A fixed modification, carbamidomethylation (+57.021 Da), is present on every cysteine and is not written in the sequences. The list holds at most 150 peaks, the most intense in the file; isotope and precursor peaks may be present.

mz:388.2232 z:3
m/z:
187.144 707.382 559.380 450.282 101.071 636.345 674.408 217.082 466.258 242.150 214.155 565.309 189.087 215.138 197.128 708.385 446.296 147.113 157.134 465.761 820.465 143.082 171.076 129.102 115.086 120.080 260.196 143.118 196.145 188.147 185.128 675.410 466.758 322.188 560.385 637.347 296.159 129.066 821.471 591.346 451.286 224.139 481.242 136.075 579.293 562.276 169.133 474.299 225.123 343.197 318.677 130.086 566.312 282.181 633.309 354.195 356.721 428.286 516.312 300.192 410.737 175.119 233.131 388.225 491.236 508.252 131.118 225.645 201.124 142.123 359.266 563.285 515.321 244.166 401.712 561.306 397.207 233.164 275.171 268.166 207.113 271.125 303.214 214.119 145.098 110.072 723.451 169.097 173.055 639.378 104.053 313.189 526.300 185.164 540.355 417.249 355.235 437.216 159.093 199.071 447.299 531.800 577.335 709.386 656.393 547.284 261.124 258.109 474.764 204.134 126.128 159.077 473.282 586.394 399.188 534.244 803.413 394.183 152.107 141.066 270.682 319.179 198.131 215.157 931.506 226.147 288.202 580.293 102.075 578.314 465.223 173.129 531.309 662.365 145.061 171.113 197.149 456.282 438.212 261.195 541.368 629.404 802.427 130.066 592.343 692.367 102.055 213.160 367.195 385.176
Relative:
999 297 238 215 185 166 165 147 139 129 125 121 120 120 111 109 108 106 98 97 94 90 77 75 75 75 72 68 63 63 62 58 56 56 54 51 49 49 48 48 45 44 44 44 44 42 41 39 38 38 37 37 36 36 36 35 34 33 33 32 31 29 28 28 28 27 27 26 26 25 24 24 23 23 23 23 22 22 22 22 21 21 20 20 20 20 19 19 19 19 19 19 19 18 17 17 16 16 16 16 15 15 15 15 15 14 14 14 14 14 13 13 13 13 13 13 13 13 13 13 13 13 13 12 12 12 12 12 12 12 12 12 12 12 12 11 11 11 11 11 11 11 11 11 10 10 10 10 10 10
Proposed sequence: TLQLAADFRK (prob. 0.99)
Modified residues: none; Calculated mass: 1161.6506 Da; Precursor mass error: -2.4 ppm; Share of listed intensity explained: 58%; Cleavages seen: 9 of 9; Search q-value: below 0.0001; Observed mass: 1161.648 Da; Stretches of unproven order: none
Peak assignments:
imm. Q	101.071
imm. Q isotope	102.075
internal AA-CO	115.086
imm. F	120.080
y(1)-H2O	129.102
y(1)-NH3	130.086
internal AA	143.082
y(1)	147.113
internal LA-CO	157.134
internal LA	185.128
a(2)	187.144
a(2) isotope	188.147
b(2)-H2O	197.128
b(2)-H2O isotope	198.131
internal LQ-CO	214.155
b(2)	215.138
internal LQ-CO isotope	215.157
y(3)^2	225.645
y(3)^2 isotope	226.147
internal LQ	242.150
internal AAD	258.109
y(2)	303.214
internal QLA	313.189
y(5)^2	318.677
y(5)^2 isotope	319.179
b(3)	343.197
y(6)^2	354.195
internal LQL	355.235
precursor^3	388.225
y(7)^2	410.737
a(4)	428.286
y(3)	450.282
y(3) isotope	451.286
b(4)	456.282
y(8)-H2O^2	465.761
y(8)-NH3^2	466.258
y(8)-NH3^2 isotope	466.758
y(8)^2	474.764
y(9)^2	531.309
y(4)	565.309
y(4) isotope	566.312
y(5)	636.345
y(5) isotope	637.347
y(6)	707.382
y(6) isotope	708.385
y(6) 2nd isotope	709.386
y(7)	820.465
y(7) isotope	821.471
y(8)-NH3	931.506

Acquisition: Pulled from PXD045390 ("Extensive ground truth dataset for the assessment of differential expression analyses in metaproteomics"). Enzyme used for proteolysis: trypsin. How were the spectra acquired? On Orbitrap Exploris 480, using HCD.